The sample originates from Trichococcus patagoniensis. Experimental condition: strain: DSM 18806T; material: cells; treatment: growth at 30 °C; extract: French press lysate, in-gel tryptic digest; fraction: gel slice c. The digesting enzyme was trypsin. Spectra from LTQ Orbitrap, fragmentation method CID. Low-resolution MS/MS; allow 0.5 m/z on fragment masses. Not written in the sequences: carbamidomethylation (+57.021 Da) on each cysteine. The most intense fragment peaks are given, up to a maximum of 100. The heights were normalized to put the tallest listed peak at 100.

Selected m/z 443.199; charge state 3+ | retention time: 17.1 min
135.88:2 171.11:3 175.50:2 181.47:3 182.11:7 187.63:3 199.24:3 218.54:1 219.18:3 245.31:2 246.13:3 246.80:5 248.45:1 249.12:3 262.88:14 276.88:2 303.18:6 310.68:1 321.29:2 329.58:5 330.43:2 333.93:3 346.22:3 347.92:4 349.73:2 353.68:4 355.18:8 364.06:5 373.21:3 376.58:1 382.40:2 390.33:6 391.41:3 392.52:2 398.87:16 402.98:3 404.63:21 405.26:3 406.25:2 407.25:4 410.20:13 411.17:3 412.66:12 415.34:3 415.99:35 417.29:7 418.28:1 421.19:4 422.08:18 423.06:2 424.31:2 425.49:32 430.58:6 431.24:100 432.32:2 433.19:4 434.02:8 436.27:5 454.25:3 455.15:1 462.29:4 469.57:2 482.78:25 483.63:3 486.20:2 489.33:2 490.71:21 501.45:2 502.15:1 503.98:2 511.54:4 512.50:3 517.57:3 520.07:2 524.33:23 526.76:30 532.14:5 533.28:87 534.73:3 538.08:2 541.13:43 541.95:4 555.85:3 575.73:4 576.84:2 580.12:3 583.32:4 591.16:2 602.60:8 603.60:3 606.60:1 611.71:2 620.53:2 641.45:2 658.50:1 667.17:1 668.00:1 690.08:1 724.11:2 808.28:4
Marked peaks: 533.28 [y10^2+], 482.78 [y9^2+], 524.33 [y10-H2O^2+], 404.63 [y7^2+], 262.88 [b2], 303.18 [y2], 364.06 [b3], 808.28 [y7], 421.19 [b4]
What it could be: {"DM[+15.9949]TGVGMMDAKR": "98%"}
Mods: oxidation on M2; Molecular formula: C51H90N16O19S3; Intensity explained: 25%; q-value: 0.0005; Precursor neutral mass: 1326.575 Da